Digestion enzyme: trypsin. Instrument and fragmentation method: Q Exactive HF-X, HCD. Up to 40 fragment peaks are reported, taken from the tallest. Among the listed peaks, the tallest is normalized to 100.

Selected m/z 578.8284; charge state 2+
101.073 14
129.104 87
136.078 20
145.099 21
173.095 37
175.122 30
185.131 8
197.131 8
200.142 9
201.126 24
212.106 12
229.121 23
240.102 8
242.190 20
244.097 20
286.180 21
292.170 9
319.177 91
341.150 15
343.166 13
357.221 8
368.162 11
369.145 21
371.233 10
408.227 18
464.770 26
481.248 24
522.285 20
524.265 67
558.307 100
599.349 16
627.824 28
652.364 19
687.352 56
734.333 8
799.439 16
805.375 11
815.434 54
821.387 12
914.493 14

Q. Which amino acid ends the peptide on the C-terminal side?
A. Arginine, symbol R.

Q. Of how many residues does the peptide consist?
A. Length: 10 residues.

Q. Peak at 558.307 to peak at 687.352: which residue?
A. Observed difference: 129.045. Matching residue: glutamate (E). Residue mass: 129.043.

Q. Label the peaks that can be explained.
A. 175.122 (y1 +R); 558.307 (y5); 687.352 (y6 +E); 408.227 (y7²⁺ +K); 464.770 (y8²⁺ +L); 522.285 (y9²⁺ +D); 229.121 (b2 +ID); 599.349 (b5 +LKE); 201.126 (a2); 357.221 (internal DLK); 371.233 (internal LKE)

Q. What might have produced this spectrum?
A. IDLKEPATNR
Match probability: 99%

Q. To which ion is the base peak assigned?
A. The ion y5 accounts for m/z 558.307: the last 5 residues (PATNR), charge 1+.

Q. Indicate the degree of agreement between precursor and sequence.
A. The theoretical m/z is 578.8197, which gives an error of +15.1 ppm.

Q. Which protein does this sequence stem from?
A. DUF4097 domain-containing protein (CKN69_02185, A0A7Z8D0L7, Carnobacterium divergens), residues 111 to 120.

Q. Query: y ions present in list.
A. y1, y5, y6, y7, y8 and y9.